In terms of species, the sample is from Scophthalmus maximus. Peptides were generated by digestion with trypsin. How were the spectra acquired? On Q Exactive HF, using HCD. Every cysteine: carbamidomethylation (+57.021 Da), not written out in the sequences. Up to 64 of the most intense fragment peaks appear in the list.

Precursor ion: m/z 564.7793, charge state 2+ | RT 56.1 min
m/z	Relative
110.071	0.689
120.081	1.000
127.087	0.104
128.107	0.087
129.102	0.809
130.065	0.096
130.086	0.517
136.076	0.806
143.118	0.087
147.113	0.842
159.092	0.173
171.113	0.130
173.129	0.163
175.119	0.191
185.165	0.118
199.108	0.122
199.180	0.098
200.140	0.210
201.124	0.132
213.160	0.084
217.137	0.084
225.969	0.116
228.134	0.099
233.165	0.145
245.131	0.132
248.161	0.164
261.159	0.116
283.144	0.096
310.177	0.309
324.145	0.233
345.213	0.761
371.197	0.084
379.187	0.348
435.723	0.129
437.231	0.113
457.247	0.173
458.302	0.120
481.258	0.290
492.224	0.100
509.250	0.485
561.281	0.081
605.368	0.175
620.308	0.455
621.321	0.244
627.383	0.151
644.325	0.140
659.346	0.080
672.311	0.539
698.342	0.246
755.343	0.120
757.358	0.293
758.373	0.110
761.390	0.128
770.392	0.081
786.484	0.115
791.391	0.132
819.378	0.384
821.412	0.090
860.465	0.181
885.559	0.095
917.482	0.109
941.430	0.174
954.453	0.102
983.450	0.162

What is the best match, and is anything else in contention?
(pyro)-QFLHYFYK
Probability: 99%

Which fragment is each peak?
110.07 (imm H); 120.08 (imm F); 129.10 (y1-H2O); 130.09 (y1-NH3); 136.08 (imm Y); 147.11 (y1); 233.17 (internal FL-CO); 261.16 (internal FL); 310.18 (y2); 379.19 (y5^2); 435.72 (y6^2); 457.25 (y3); 481.26 (a4); 492.22 (b4-NH3); 509.25 (b4); 561.28 (internal FLHY); 620.31 (y4); 672.31 (b5); 757.36 (y5); 791.39 (a6); 819.38 (b6)

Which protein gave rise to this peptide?
Calcium uniporter regulatory subunit MCUb (MCUB, A0A8D3CSF4), residues 283 to 290.

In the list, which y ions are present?
y1, y2, y3, y4, y5 and y6.

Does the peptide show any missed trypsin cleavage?
Count: 0.

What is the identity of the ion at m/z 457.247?
mz=457.247; ion=y3; description=the last 3 residues (FYK), charge 1+